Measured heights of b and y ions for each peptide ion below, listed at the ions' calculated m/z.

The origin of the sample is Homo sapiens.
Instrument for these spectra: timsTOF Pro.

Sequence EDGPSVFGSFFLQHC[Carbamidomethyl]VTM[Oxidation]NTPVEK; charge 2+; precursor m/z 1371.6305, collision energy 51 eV
{1572.751, 100%} <y13>
{472.277, 79%} <y4>
{573.324, 79%} <y5>
{935.450, 65%} <y8>
{834.403, 58%} <y7>
{1194.549, 35%} <y10>
{876.373, 18%} <b9>
{687.367, 15%} <y6>

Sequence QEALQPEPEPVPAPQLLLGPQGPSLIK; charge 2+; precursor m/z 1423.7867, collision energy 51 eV
{896.520, 100%} <y9>
{796.384, 89%} <b7>
{329.146, 76%} <b3>
{614.387, 67%} <y6>
{570.288, 56%} <b5>
{1009.604, 43%} <y10>
{442.230, 37%} <b4>
{839.499, 30%} <y8>

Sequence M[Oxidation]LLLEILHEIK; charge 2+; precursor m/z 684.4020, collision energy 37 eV
{261.127, 100%} <b2>
{526.298, 83%} <y4>
{994.593, 80%} <y8>
{374.211, 70%} <b3>
{639.382, 57%} <y5>
{389.239, 49%} <y3>
{1107.677, 46%} <y9>
{752.466, 38%} <y6>
{881.509, 34%} <y7>
{487.295, 33%} <b4>
{729.422, 27%} <b6>
{1221.691, 18%} <b10>
{260.197, 16%} <y2>
{979.565, 15%} <b8>
{1220.761, 14%} <y10>
{842.506, 13%} <b7>
{616.337, 10%} <b5>
{1108.607, 8%} <b9>

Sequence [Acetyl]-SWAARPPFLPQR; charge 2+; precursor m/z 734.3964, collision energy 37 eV
{614.305, 100%} <b5>
{660.383, 86%} <y5>
{458.203, 83%} <b4>
{387.166, 75%} <b3>
{854.488, 67%} <y7>
{757.436, 59%} <y6>
{711.357, 58%} <b6>
{316.129, 39%} <b2>
{1293.674, 39%} <b11>
{513.314, 37%} <y4>
{808.410, 18%} <b7>
{1068.562, 14%} <b9>
{1081.626, 13%} <y9>

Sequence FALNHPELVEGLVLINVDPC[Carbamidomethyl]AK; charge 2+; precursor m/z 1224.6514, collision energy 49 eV
{475.233, 100%} <y4>
{689.329, 80%} <y6>
{1021.547, 80%} <b9>
{583.299, 77%} <b5>
{1207.611, 65%} <b11>
{916.456, 60%} <y8>
{378.181, 50%} <y3>
{590.260, 33%} <y5>
{809.394, 32%} <b7>
{446.240, 30%} <b4>
{1128.608, 26%} <y10>
{1298.714, 24%} <y12>
{803.372, 22%} <y7>
{1320.695, 12%} <b12>
{1029.540, 10%} <y9>

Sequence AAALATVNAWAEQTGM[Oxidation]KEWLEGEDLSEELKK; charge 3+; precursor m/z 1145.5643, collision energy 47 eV
{733.409, 100%} <y6>
{783.436, 74%} <b9>
{1468.703, 57%} <y25 2+>
{969.515, 52%} <b10>
{499.287, 51%} <b6>
{398.240, 45%} <b5>
{846.493, 44%} <y7>
{275.208, 38%} <y2>
{1018.996, 37%} <y17 2+>
{638.817, 37%} <y11 2+>
{327.203, 36%} <b4>
{990.485, 36%} <y16 2+>
{1023.491, 36%} <b19 2+>
{517.334, 35%} <y4>
{646.377, 34%} <y5>
{865.930, 34%} <b17 2+>
{1080.033, 34%} <b20 2+>
{1419.169, 33%} <y24 2+>
{598.356, 33%} <b7>
{1198.070, 27%} <y20 2+>
{214.119, 26%} <b3>
{788.399, 25%} <y13 2+>
{1233.589, 25%} <y21 2+>
{712.399, 24%} <b8>
{1144.554, 23%} <b21 2+>
{1554.745, 23%} <y27 2+>
{1389.711, 22%} <y12>
{1362.147, 22%} <y23 2+>
{1173.065, 21%} <b22 2+>
{1351.642, 21%} <b25 2+>
{1147.584, 21%} <y10>
{1295.100, 20%} <b24 2+>
{1040.552, 20%} <b11>
{1133.549, 20%} <y19 2+>
{961.520, 19%} <y8>
{1237.586, 19%} <b23 2+>
{481.264, 18%} <y8 2+>
{1519.227, 18%} <y26 2+>
{930.451, 18%} <b18 2+>
{1276.627, 16%} <y11>
{1169.595, 15%} <b12>
{916.967, 14%} <y15 2+>
{1297.654, 14%} <b13>
{1646.806, 13%} <y29 2+>
{695.359, 12%} <y12 2+>
{1326.629, 12%} <y22 2+>
{388.292, 11%} <y3>
{1398.701, 10%} <b14>
{1644.790, 7%} <b30 2+>

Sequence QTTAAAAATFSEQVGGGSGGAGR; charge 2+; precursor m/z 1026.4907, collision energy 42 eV
{473.235, 100%} <b5>
{1508.709, 94%} <y17>
{675.317, 93%} <y9>
{360.199, 92%} <y4>
{402.198, 66%} <b4>
{902.444, 66%} <y11>
{618.295, 58%} <y8>
{787.394, 49%} <b9>
{1265.587, 46%} <y14>
{504.252, 41%} <y6>
{686.347, 40%} <b8>
{1150.537, 40%} <b12>
{1118.518, 33%} <y13>
{615.310, 31%} <b7>
{774.385, 28%} <y10>
{544.273, 25%} <b6>
{1366.635, 16%} <y15>
{1437.672, 16%} <y16>
{1031.486, 14%} <y12>
{934.463, 12%} <b10>

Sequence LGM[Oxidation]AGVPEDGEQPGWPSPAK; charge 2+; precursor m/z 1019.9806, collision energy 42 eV
{1494.686, 100%} <y14>
{499.287, 73%} <y5>
{545.275, 48%} <b6>
{1200.520, 48%} <b12>
{685.367, 43%} <y6>
{446.207, 24%} <b5>
{742.388, 23%} <y7>

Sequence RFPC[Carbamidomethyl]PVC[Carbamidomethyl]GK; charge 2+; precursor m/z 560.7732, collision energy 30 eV
{364.165, 100%} <y3>
{561.260, 95%} <b4>
{560.286, 56%} <y5>
{964.438, 55%} <y8>
{658.313, 46%} <b5>
{757.381, 45%} <b6>
{304.177, 40%} <b2>
{917.412, 27%} <b7>
{974.434, 27%} <b8>
{720.317, 17%} <y6>
{463.233, 8%} <y4>

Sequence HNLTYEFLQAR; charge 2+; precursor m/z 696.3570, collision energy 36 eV
{758.347, 100%} <b6>
{1140.605, 91%} <y9>
{252.109, 80%} <b2>
{763.410, 75%} <y6>
{1254.648, 69%} <y10>
{487.299, 68%} <y4>
{634.367, 65%} <y5>
{1027.521, 64%} <y8>
{365.193, 55%} <b3>
{926.473, 55%} <y7>
{905.415, 13%} <b7>